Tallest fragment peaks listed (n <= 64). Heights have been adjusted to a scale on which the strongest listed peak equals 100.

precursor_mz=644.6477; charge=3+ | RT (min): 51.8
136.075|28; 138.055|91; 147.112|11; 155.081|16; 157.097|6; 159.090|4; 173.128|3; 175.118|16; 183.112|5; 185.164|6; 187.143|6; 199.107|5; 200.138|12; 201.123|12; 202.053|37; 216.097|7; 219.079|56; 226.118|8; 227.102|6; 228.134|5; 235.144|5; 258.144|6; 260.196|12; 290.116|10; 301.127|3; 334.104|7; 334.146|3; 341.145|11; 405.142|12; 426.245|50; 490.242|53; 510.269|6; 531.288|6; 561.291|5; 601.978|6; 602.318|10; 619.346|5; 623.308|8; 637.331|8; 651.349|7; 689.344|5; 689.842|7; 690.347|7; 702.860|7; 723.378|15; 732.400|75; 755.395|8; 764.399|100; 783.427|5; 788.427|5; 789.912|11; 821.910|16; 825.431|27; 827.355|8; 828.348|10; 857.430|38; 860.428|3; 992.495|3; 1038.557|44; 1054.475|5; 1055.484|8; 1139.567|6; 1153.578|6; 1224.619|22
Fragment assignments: 175.118 y1 +R, 490.242 y4 +PAM[Oxidation], 651.349 y11²⁺, 764.399 y13²⁺ +PE, 821.910 y14²⁺ +D, 857.430 y15²⁺ +A, 219.079 b2 +AM[Oxidation], 290.116 b3 +A, 405.142 b4 +D, 426.245 y4-CH4SO, 732.400 y13-CH4SO²⁺, 755.395 y13-H2O²⁺, 789.912 y14-CH4SO²⁺, 825.431 y15-CH4SO²⁺, 155.081 b2-CH4SO, 226.118 b3-CH4SO, 341.145 b4-CH4SO, 334.104 int. M[Oxidation]AD
Best candidate: AM[Oxidation]ADPEVQSILRDPAM[Oxidation]R (fairly confident, 90%)
Chemical formula: C79H134N24O28S2
Bond coverage: 6 of 16
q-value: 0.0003
Protein match: Stress-induced-phosphoprotein 1 (100119701, A0A7M7G5E0)

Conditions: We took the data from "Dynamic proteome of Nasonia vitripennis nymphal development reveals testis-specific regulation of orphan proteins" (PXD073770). Species sampled: Nasonia vitripennis. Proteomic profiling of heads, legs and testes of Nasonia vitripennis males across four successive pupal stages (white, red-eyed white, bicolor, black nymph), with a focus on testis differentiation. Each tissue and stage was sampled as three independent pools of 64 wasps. Digestion was done with trypsin. Spectra from Q Exactive HF.